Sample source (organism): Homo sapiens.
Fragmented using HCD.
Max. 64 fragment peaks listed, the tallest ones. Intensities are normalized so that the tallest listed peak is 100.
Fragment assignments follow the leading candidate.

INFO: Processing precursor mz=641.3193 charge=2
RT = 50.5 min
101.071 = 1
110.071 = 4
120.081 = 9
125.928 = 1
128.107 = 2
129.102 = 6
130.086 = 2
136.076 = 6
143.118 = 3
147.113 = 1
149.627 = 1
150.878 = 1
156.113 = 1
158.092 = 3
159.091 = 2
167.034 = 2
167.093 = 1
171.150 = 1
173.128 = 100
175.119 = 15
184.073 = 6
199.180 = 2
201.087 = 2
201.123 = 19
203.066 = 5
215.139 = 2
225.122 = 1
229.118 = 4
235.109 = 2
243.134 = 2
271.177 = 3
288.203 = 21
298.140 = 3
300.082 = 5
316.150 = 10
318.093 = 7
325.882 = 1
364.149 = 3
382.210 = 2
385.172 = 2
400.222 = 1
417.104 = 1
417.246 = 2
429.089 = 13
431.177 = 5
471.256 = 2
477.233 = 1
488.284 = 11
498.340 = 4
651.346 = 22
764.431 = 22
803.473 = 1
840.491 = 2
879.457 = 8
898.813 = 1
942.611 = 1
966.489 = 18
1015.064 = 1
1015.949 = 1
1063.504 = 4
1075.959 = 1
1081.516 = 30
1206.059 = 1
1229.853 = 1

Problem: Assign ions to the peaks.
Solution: y1+ at 175.119, y2+ at 288.203, y3+ at 417.246, y4+ at 488.284, y5+ at 651.346, y6+ at 764.431, y7+ at 879.457, y8+ at 966.489, y9+ at 1081.516, b2+ at 201.123, b3+ at 316.150, y1-NH3+ at 158.092, y2-NH3+ at 271.177, y3-NH3+ at 400.222, y4-NH3+ at 471.256, y9-H2O+ at 1063.504, b3-H2O+ at 298.140, b4-H2O+ at 385.172, a2+ at 173.128, internal-AE at 201.087, internal-DS at 203.066, internal-EL-CO at 215.139, internal-EL-H2O at 225.122, internal-LD at 229.118, internal-YA at 235.109, internal-EL at 243.134, internal-DSD-H2O at 300.082, internal-DSD at 318.093, internal-YAE at 364.149, internal-LDSD at 431.177, internal-LYAE at 477.233, immonium Y at 136.076

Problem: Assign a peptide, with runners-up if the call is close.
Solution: SLDSDLYAELR
Confidence in the match: 99%